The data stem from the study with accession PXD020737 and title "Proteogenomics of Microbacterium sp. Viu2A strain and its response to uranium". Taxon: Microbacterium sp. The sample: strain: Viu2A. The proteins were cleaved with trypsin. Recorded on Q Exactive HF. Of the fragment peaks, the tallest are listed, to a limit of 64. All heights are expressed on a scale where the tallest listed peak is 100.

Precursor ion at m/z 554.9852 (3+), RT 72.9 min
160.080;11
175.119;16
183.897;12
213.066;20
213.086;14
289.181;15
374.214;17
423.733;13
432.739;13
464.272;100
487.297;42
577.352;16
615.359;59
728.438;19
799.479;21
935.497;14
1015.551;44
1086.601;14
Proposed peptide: RVAHLASEALQLAQR 99%
Precursor error: +0.7 ppm
Explained intensity: 88%
Backbone bonds with an ion: 9 of 14
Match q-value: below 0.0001
Precursor neutral mass: 1661.934 Da
Order taken from the database: R1-H4, S7-E8, A13-Q14
Peak labels: 464.272 (b4) | 615.359 (y5) | 1015.551 (y9) | 487.297 (y4) | 799.479 (y7) | 728.438 (y6) | 374.214 (y3) | 577.352 (b5) | 175.119 (y1) | 289.181 (b5(2+)) | 1086.601 (y10) | 935.497 (b9) | 432.739 (b8(2+)) | 423.733 (b8-H2O(2+))